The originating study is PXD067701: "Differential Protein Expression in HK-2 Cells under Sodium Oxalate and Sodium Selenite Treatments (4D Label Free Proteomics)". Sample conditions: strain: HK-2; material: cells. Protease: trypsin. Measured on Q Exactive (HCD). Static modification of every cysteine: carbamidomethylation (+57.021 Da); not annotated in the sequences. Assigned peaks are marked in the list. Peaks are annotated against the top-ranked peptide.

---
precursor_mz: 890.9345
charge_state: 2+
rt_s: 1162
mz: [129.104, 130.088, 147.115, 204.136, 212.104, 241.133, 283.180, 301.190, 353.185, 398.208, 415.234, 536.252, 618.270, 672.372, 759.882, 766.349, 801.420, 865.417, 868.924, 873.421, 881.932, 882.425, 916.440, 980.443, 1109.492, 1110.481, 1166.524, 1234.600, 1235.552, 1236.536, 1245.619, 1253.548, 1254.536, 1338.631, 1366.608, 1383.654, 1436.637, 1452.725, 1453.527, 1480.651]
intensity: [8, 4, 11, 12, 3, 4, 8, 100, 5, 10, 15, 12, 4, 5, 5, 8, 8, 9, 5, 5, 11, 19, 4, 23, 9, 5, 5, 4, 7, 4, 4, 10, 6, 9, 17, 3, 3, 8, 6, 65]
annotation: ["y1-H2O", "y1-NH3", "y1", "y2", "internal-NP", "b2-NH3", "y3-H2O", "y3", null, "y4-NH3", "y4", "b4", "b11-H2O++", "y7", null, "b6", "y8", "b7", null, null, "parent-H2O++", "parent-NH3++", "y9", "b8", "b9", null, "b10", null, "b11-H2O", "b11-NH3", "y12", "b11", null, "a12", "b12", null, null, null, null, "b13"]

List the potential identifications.
#1 TRYDTEVDEGSLNPGK 99%

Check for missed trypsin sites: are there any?
The number of missed sites is 1: after R2.

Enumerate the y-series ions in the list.
y1, y2, y3, y4, y7, y8, y9 and y12.